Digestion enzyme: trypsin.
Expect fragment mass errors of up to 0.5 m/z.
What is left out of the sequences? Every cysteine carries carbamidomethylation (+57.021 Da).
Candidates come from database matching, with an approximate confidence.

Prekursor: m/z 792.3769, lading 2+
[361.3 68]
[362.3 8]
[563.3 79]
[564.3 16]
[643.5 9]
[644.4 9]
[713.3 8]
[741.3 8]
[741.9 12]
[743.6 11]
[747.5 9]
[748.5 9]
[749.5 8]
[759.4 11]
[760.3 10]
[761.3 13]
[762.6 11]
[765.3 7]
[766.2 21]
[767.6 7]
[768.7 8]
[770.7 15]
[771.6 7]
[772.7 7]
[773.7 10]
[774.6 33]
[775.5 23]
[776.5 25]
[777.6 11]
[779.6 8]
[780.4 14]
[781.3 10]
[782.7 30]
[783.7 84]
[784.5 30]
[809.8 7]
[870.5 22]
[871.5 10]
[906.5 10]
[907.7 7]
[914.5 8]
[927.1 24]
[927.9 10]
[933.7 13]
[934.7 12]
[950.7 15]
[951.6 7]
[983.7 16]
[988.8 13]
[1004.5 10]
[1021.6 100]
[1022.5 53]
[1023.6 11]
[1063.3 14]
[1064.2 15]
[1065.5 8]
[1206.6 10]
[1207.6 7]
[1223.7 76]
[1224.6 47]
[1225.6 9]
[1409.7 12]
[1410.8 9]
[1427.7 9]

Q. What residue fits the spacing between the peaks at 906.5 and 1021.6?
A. They sit 115.1 apart, and that matches aspartate (D) (residue mass 115.0).

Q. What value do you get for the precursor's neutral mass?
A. 1582.739 Da, from (m/z − 1.00728) × 2.

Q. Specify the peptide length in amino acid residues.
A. Peptide length = 14 residues.

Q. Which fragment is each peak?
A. 1021.6 b9; 783.7 p-H2O++; 563.3 y5; 1223.7 b11; 361.3 y3; 1022.5 b9 13C; 1224.6 b11 13C; 564.3 y5 13C; 1409.7 b13; 759.4 y7-H2O; 1206.6 b11-NH3; 906.5 b8; 1004.5 b9-NH3; 1410.8 b13 13C; 1427.7 y13; 362.3 y3 13C; 1207.6 b11-NH3 13C; 907.7 b8 13C

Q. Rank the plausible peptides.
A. RGPGLYYVDSDGER, 0.99